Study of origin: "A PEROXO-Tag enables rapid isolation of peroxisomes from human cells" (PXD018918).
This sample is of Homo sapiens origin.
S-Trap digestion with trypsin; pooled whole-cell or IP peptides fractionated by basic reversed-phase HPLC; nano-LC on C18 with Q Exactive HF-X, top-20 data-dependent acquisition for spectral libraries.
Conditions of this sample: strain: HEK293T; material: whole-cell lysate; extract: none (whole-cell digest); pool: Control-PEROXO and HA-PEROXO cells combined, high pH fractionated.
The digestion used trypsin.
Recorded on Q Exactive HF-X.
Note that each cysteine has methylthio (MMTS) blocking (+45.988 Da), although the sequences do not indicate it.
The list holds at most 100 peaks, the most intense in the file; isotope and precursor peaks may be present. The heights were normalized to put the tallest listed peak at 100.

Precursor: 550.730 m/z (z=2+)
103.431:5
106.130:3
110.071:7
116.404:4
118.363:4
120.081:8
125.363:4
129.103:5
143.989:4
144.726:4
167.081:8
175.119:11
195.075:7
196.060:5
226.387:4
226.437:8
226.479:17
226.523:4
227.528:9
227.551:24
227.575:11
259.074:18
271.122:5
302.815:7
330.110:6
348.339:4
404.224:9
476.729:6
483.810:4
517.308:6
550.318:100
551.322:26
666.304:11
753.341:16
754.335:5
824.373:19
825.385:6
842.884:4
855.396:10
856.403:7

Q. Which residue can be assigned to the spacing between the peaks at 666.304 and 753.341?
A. Peak-to-peak difference 87.037; matches serine (S), residue mass 87.032.

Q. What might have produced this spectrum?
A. EM[Oxidation]ASCITQR
Certainty: 99%

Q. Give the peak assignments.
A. 175.12 is y1, 259.07 is b2-H2O, 330.11 is b3-H2O, 404.22 is y3, 517.31 is y4, 666.30 is y5, 753.34 is y6, 824.37 is y7

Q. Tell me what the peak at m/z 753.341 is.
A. At m/z 753.341: y6, corresponding to the last 6 residues (SCITQR), charge 1+.

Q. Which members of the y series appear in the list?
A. y1, y3, y4, y5, y6 and y7.

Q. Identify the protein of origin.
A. Pre-rRNA-processing protein TSR2 homolog (TSR2, Q969E8), residues 110 to 118.

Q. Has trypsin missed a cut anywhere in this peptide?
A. Missed sites: 0.